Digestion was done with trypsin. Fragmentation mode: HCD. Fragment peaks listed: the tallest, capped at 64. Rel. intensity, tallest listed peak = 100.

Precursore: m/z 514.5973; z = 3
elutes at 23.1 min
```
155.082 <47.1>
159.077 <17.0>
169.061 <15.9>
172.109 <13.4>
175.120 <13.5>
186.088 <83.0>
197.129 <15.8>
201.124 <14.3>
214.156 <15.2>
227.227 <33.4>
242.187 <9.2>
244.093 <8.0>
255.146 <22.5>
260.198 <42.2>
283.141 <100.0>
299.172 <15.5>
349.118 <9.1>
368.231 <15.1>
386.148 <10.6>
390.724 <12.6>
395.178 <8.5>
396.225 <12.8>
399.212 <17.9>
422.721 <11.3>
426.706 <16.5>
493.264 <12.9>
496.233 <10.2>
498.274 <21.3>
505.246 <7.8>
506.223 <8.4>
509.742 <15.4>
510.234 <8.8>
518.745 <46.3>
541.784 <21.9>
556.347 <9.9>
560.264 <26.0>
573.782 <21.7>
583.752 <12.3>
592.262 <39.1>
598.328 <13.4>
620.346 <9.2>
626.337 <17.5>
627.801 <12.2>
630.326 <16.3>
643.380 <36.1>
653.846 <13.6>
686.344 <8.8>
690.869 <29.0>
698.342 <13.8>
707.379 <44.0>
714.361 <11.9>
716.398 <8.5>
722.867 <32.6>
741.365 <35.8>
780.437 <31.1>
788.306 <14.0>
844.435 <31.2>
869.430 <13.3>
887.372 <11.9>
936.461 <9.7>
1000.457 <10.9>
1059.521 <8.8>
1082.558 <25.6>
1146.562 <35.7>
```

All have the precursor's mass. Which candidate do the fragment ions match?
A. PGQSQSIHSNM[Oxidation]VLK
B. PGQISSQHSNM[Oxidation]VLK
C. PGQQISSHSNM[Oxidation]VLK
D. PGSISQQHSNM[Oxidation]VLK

(B)
Count of matched b and y ions: 12 for A, 16 for B, 12 for C and 10 for D.

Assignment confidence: 99%
Fragment assignments:
y2 260.198
y5 620.346
y6 707.379
y7 844.435
y7(2+) 422.721
y9 1059.521
y10 1146.562
y10(2+) 573.782
y11(2+) 630.326
y13(2+) 722.867
b2 155.082
b3 283.141
b4 396.225
b7 698.342
b10(2+) 518.745
b11(2+) 592.262
y2-H2O 242.187
y5-CH4SO 556.347
y6-CH4SO 643.380
y7-CH4SO 780.437
y7-CH4SO(2+) 390.724
y10-CH4SO 1082.558
y10-CH4SO(2+) 541.784
y11-CH4SO(2+) 598.328
y13-CH4SO(2+) 690.869
b10-H2O(2+) 509.742
b10-NH3(2+) 510.234
b11-NH3(2+) 583.752
a3 255.146
a4 368.231
precursor-CH4SO(3+) 493.264
internal GQ 186.088
internal IS 201.124
internal GQI 299.172
internal SNM[Oxidation] 349.118